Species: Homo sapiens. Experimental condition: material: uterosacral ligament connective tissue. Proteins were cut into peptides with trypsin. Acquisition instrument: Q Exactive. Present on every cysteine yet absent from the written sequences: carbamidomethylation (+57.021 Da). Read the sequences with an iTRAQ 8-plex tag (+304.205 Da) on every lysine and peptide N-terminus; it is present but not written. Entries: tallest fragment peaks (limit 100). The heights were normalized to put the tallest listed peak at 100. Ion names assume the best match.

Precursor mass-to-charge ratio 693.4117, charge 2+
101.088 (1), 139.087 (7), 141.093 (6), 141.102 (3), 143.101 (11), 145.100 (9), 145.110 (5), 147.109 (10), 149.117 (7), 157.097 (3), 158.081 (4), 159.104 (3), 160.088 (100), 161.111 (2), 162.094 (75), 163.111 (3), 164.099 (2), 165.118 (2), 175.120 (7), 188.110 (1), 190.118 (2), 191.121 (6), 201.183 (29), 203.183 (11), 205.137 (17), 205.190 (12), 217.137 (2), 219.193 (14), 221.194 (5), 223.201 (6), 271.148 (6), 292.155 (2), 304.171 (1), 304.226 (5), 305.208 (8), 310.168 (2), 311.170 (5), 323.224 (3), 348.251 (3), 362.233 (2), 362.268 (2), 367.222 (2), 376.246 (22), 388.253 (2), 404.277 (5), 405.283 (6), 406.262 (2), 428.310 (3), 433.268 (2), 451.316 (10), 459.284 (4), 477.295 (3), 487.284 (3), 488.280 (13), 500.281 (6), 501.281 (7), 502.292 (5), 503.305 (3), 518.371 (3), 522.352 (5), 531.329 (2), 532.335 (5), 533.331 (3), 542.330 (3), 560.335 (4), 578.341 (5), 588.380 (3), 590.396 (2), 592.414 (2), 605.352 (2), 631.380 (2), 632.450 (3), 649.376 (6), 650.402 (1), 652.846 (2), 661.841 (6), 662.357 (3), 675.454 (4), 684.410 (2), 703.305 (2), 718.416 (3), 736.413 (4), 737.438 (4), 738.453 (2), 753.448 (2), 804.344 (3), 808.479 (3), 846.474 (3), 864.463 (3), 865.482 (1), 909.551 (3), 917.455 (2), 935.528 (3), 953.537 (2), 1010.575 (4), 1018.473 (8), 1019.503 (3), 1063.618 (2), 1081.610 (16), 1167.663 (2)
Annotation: y1 at 451.32, y2 at 522.35, y3 at 650.40, y4 at 737.44, y5 at 808.48, y7 at 1010.58, b1 at 376.25, b2 at 477.30, b3 at 578.34, b4 at 649.38, b5 at 736.41, b6 at 864.46, b2-18 at 459.28, b3-18 at 560.34, b4-18 at 631.38, b6-18 at 846.47, a1 at 348.25, p-18^2 at 684.41, intact tag at 305.21
Leading candidate: ATTASQAK
Conf.: 90%
Modifications: only the fixed ones | Chemical formula: C45[13C]14H104N16[15N]2O19 | Calculated mass: 1384.8136 Da | Precursor error: -3.4 ppm | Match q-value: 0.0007 | Taxon: Homo sapiens | Observed mass: 1384.809 Da | Order not shown by the fragments: none